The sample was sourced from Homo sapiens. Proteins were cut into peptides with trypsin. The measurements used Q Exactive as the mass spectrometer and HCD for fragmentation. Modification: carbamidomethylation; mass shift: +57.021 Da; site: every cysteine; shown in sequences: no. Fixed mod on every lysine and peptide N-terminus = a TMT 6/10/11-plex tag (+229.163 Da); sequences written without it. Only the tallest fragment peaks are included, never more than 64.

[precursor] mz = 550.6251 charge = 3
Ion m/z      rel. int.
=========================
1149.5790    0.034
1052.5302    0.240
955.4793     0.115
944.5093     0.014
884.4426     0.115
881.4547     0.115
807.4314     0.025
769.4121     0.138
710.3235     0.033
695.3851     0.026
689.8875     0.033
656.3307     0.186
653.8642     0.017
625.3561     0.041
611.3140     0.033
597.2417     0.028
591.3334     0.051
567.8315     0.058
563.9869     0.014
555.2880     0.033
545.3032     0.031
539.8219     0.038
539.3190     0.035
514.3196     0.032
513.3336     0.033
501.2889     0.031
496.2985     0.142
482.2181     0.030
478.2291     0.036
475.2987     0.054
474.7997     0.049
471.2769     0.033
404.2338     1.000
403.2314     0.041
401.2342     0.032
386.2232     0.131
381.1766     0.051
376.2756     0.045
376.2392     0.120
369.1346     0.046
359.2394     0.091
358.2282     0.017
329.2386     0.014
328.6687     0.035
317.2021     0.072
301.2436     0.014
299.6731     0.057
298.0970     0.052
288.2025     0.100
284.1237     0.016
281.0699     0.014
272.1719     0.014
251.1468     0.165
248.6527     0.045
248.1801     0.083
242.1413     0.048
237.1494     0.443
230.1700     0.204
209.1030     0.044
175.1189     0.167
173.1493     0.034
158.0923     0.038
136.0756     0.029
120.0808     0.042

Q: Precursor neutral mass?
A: M = (m/z − 1.00728) × 3 = 1648.853 Da.

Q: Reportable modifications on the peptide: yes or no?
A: No, there is none to report.

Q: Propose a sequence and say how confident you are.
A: SSPPPADLCHALR
Conf.: confident, 99%

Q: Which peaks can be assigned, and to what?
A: 158.0923 -> y1-NH3 | 175.1189 -> y1 | 209.1030 -> internal HA | 230.1700 -> tag ion | 248.6527 -> y4^2 | 284.1237 -> internal PAD | 288.2025 -> y2 | 298.0970 -> internal CH | 317.2021 -> b1 | 328.6687 -> y5^2 | 359.2394 -> y3 | 369.1346 -> internal CHA | 376.2392 -> a2 | 381.1766 -> internal PPAD | 386.2232 -> b2-H2O | 404.2338 -> b2 | 478.2291 -> internal PPPAD | 482.2181 -> internal LCHA | 496.2985 -> y4 | 501.2889 -> b3 | 656.3307 -> y5 | 695.3851 -> b5 | 769.4121 -> y6 | 881.4547 -> b7 | 884.4426 -> y7 | 955.4793 -> y8 | 1052.5302 -> y9 | 1149.5790 -> y10

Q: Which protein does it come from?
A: Elongation factor 1-beta (EEF1B2, P24534), residues 42 to 54.